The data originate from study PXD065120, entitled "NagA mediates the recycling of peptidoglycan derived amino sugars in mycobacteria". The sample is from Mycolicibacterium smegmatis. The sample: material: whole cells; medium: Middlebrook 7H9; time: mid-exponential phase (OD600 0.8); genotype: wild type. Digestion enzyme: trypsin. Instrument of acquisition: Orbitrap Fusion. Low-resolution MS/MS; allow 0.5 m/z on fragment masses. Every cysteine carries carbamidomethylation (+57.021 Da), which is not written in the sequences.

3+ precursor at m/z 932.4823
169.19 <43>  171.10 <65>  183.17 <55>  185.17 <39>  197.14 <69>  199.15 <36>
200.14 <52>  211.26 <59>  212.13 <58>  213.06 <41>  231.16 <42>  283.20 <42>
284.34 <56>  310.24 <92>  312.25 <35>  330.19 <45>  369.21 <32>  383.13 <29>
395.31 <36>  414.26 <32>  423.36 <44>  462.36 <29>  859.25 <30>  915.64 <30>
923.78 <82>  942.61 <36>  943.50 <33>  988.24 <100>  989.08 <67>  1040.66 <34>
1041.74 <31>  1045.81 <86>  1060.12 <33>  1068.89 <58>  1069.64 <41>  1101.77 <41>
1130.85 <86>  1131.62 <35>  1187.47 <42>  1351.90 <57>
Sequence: LPVLLGIDGSPASEVATSHAFDEASRR 0.90
Elemental formula: C121H195N35O41; Calculated mass: 2794.4250 Da; Precursor mass error: +0.0 ppm; Source protein: Universal stress protein MSMEG_3950/MSMEI_3859 (MSMEG_3950, A0QZA1); Species: Mycolicibacterium smegmatis; Precursor neutral mass: 2794.425 Da
Marked peaks:
a2: 183.17
b2: 211.26
b3: 310.24
b4: 423.36
y19 2+: 988.24
y20 2+: 1045.81
y22 2+: 1130.85
y23 2+: 1187.47